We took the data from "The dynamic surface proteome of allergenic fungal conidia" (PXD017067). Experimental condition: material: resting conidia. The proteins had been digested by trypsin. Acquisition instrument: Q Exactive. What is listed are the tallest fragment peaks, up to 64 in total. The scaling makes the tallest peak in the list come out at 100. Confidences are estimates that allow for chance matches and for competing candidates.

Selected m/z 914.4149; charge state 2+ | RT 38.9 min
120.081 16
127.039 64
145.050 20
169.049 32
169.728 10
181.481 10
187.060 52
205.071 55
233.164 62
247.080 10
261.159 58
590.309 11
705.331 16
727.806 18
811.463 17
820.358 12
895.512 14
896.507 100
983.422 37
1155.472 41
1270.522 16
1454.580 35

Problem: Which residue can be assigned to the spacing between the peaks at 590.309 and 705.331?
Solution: The step is 115.022; aspartate (D) has residue mass 115.027 and matches it.

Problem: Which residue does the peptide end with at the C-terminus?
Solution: Arginine (R)

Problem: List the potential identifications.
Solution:
  IFLPSDGDYDDNVMAR - 99%

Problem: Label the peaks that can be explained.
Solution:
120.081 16 F immonium
127.039 64 n/a
145.050 20 n/a
169.049 32 n/a
169.728 10 n/a
181.481 10 n/a
187.060 52 n/a
205.071 55 n/a
233.164 62 a2
247.080 10 n/a
261.159 58 b2
590.309 11 y5
705.331 16 y6
727.806 18 y13 2+
811.463 17 n/a
820.358 12 y7
895.512 14 n/a
896.507 100 n/a
983.422 37 y8
1155.472 41 y10
1270.522 16 y11
1454.580 35 y13